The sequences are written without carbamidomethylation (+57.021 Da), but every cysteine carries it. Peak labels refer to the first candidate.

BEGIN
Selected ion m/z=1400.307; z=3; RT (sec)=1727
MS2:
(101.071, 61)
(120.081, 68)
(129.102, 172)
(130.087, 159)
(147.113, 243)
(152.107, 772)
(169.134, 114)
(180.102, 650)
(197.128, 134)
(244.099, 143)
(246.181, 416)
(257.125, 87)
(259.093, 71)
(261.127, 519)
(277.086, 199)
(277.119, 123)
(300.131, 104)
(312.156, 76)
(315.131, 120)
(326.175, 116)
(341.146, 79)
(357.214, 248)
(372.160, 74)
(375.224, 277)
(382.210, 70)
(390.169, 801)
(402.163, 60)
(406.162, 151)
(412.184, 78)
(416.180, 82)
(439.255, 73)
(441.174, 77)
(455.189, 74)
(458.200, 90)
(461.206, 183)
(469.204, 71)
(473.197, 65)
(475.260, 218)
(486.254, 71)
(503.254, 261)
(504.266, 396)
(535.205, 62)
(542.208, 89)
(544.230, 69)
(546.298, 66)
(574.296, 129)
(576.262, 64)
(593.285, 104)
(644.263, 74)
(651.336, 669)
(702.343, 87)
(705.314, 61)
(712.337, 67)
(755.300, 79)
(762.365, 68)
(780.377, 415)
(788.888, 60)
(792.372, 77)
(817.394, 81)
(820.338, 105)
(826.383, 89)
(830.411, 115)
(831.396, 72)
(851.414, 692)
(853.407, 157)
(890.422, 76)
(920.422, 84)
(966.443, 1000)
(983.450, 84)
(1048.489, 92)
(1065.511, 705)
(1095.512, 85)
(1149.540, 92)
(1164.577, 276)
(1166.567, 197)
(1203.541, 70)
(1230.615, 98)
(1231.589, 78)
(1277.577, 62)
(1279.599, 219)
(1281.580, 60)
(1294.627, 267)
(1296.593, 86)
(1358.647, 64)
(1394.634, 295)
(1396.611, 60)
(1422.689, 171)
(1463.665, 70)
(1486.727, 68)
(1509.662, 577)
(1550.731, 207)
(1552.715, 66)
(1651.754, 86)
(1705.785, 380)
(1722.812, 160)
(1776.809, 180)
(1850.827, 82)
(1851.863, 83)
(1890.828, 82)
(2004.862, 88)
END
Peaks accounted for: 147.113 -> y1, 246.181 -> y2, 375.224 -> y3, 504.266 -> y4, 651.336 -> y5, 326.175 -> y5(2+), 780.377 -> y6, 851.414 -> y7, 966.443 -> y8, 1065.511 -> y9, 1164.577 -> y10, 1279.599 -> y11, 1394.634 -> y12, 1509.662 -> y13, 1705.785 -> y14, 853.407 -> y14(2+), 1776.809 -> y15, 1890.828 -> y16, 1552.715 -> y29(2+), 261.127 -> b2, 390.169 -> b3, 503.254 -> b4, 574.296 -> b5, 702.343 -> b6, 830.411 -> b7, 1095.512 -> b9, 1166.567 -> b10, 1294.627 -> b11, 1422.689 -> b12, 1550.731 -> b13, 1651.754 -> b14, 826.383 -> b14(2+), 1722.812 -> b15, 890.422 -> b16(2+), 983.450 -> b18(2+), 129.102 -> y1-H2O, 130.087 -> y1-NH3, 357.214 -> y3-H2O, 486.254 -> y4-H2O, 762.365 -> y6-H2O, 1048.489 -> y9-NH3, 197.128 -> b2-CH4SO, 372.160 -> b3-H2O, 439.255 -> b4-CH4SO, 1149.540 -> b10-NH3, 1230.615 -> b11-CH4SO, 1277.577 -> b11-NH3, 817.394 -> b14-H2O(2+), 1203.541 -> b23-NH3(2+), 475.260 -> a4, 546.298 -> a5, 257.125 -> QQ internal, 259.093 -> EE internal, 277.086 -> M[Oxidation]E internal, 277.119 -> EF internal, 300.131 -> ANN internal, 312.156 -> K[Crotonyl]D internal, 315.131 -> AGAD internal, 382.210 -> NAK[Crotonyl] internal, 406.162 -> EFE internal, 461.206 -> M[Oxidation]EIA internal, 535.205 -> EFEE internal, 542.208 -> K[Crotonyl]DDD internal, 101.071 -> imm Q, 120.081 -> imm F
Rank 1: LM[Oxidation]EIAQQQHAQQQTAGADASANNAK[Crotonyl]DDDVVDAEFEEVK (0.99)
Elemental formula: C174H272N50O69S; Theoretical neutral mass: 4197.9033 Da; Intensity explained: 77%; Bonds covered: 31 of 37; Protein's organism: Escherichia coli; Observed mass: 4197.899 Da

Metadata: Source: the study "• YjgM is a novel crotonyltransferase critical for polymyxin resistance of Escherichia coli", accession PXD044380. Sampled organism(s): Escherichia coli. The study asks whether lysine crotonylation occurs in Escherichia coli and how the crotonyltransferase YjgM affects polymyxin resistance through crotonylation of PmrA. Crotonylated peptides were enriched from whole-cell protein digests and analysed by LC-MS/MS. Only one wild-type run is deposited here. Recorded for this sample: material: whole-cell protein; genotype: wild type; extract: crotonyl-lysine peptide enrichment. The proteins had been digested by trypsin. The instrument in this experiment was Q Exactive; ions were fragmented by HCD.